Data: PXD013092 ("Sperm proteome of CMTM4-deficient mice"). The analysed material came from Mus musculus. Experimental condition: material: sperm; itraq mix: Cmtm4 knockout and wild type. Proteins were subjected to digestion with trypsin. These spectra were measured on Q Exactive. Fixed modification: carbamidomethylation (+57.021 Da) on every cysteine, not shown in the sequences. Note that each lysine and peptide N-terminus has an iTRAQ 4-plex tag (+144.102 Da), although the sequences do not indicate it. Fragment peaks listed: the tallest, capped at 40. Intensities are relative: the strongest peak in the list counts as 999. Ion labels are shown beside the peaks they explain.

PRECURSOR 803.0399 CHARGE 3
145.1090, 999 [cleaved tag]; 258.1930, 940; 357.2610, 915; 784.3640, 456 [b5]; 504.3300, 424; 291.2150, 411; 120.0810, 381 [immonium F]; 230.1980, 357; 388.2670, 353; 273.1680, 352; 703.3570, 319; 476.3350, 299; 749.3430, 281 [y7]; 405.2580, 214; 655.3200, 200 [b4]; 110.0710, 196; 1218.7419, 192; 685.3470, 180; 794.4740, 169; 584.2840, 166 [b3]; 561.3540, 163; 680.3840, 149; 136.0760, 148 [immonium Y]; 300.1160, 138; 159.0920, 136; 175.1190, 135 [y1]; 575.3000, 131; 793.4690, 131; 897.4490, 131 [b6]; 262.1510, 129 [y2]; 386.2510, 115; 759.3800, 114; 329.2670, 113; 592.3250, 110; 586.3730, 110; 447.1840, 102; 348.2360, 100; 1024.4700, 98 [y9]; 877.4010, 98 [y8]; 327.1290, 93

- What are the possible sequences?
  #1 FYEAELEELDFQGATEESR	99%

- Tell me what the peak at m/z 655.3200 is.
  mz=655.3200; ion=b4; description=the first 4 residues (FYEA), charge 1+